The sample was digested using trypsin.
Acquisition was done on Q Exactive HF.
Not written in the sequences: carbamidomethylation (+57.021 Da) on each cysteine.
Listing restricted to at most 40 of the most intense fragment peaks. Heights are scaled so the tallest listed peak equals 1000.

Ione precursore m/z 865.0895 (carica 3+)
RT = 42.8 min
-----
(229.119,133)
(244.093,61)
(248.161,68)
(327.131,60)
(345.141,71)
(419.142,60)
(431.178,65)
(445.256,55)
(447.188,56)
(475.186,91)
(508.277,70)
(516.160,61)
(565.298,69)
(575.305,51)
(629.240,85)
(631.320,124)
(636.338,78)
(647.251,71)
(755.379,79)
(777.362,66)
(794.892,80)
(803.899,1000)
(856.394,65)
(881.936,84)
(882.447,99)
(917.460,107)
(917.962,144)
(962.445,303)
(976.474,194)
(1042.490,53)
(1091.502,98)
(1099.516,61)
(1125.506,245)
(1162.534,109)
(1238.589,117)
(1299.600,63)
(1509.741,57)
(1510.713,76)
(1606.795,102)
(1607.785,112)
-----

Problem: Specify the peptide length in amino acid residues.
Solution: It has 26 residues.

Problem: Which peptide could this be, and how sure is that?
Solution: LDSDSEIAGVPPLHADGPGEAGPYTK, 0.99

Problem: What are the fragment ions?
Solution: {"803.899": "y16++", "976.474": "y10", "917.962": "y19++ isotope", "229.119": "b2", "631.320": "internal-PPLHAD", "1162.534": "y12", "917.460": "y19++", "1606.795": "y16", "1091.502": "y11", "629.240": "b6-H2O", "881.936": "y18++", "794.892": "y16-H2O++", "755.379": "y15++", "636.338": "y6", "647.251": "b6", "508.277": "y4", "565.298": "y5", "248.161": "y2", "431.178": "b4", "1299.600": "y13", "244.093": "internal-ADG", "327.131": "internal-DGPG", "419.142": "internal-SDSE", "1509.741": "y15", "445.256": "internal-PPLH"}

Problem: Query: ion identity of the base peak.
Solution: m/z 803.899 = y16++; the last 16 residues (PPLHADGPGEAGPYTK), charge 2+.